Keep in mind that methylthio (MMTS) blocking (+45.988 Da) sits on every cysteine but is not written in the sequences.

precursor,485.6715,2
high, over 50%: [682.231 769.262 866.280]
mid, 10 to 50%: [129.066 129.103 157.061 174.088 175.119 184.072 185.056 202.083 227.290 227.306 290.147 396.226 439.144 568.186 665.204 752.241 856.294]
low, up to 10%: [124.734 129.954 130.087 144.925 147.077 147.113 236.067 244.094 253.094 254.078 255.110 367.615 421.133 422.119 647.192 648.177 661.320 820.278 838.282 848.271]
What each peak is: 175.119 = y1; 290.147 = y2; 439.144 = y3; 568.186 = y4; 682.231 = y5; 769.262 = y6; 856.294 = y7; 202.083 = b2; 421.133 = y3-H2O; 422.119 = y3-NH3; 665.204 = y5-NH3; 752.241 = y6-NH3; 838.282 = y7-H2O; 184.072 = b2-H2O; 185.056 = b2-NH3; 174.088 = a2; 244.094 = int NE
Proposed sequence: NSSNECDR
Probability correct: 99%
Modified residues: only the fixed ones | Chemical formula: C33H55N13O17S2 | Theoretical neutral mass: 969.3280 Da | Mass error: +0.4 ppm | Intensity explained: 64% | Bonds covered: 7 of 7 | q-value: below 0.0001

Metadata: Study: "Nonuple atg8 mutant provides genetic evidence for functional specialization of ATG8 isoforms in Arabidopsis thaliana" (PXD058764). The sample derives from Arabidopsis thaliana. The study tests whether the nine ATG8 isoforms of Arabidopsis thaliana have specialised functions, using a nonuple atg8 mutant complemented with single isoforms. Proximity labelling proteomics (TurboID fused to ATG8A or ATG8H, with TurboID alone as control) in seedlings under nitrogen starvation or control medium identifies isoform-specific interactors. The sample: strain: Col-0; material: seedlings, 7-day-old; extract: streptavidin pull-down of biotinylated proteins, on-bead trypsin digest. The proteins were cleaved with trypsin. Fragmentation: HCD; instrument: Orbitrap Exploris 480.